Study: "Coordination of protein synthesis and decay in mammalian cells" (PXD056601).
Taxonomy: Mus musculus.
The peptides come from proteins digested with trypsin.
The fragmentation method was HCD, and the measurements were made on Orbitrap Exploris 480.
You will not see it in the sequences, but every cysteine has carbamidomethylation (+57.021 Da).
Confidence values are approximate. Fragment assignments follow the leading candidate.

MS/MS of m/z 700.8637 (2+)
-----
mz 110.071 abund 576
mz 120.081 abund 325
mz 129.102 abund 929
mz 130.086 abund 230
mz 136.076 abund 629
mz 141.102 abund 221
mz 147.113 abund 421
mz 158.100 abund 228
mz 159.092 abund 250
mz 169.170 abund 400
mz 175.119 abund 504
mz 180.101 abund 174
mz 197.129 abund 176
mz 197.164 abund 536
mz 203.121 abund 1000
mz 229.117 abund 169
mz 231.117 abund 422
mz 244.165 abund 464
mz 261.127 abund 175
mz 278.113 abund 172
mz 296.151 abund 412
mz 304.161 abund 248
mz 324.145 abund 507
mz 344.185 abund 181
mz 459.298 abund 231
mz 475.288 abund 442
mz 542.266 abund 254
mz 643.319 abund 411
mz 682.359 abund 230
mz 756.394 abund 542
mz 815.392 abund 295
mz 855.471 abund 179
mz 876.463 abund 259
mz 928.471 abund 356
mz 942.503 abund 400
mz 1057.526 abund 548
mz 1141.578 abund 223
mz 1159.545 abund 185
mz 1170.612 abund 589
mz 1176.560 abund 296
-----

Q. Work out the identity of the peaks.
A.
mz,ion
175.119,y1
304.161,y2
542.266,y4
643.319,y5
756.394,y6
855.471,y7
942.503,y8
1057.526,y9
1170.612,y10
231.117,b2
203.121,a2
110.071,imm(H)

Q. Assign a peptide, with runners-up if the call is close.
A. MVLDSVLTTHER [99%]

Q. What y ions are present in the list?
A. y1, y2, y4, y5, y6, y7, y8, y9 and y10.

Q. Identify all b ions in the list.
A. b2.

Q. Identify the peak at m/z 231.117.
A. Identity of m/z 231.117: b2 - the first 2 residues (MV), charge 1+.

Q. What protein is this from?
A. Large ribosomal subunit protein mL48 (Mrpl48, Q8JZS9), residues 143 to 154.